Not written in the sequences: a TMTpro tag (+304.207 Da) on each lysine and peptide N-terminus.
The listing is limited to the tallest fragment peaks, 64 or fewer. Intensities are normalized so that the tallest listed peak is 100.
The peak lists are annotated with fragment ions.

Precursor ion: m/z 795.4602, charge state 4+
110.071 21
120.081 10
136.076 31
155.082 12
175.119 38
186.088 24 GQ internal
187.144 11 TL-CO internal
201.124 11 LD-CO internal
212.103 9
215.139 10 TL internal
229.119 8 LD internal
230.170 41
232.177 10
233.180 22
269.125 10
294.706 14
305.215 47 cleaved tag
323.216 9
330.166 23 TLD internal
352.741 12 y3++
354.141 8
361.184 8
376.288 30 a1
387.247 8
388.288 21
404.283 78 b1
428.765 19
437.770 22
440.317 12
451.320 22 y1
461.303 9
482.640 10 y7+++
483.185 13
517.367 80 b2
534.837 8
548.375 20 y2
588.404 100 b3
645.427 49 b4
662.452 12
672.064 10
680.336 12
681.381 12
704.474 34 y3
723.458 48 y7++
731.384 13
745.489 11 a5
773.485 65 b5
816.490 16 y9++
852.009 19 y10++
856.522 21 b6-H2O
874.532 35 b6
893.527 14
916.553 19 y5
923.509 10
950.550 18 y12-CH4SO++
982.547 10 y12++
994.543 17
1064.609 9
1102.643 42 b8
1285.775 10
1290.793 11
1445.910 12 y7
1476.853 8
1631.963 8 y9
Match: VLAGQTLDINM[Oxidation]AGEPKPDRPK
Assignment confidence: 0.99
PTMs: oxidation on M11
Elemental formula: C121[13C]21H239N31[15N]6O41S
Monoisotopic mass: 3177.8002 Da
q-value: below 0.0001
From protein: RNA-binding protein Raly (RALY, Q9UKM9)
Location: 79-99
Order not shown by the fragments: L7-D8, N10-M11, G13-E14, P15-K16, P17-D18

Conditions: The origin of the sample is Homo sapiens. Conditions of this sample: strain: LNCaP; material: nuclear lysate. The digest was prepared with trypsin. Instrument: Orbitrap Exploris 480; fragmentation: HCD.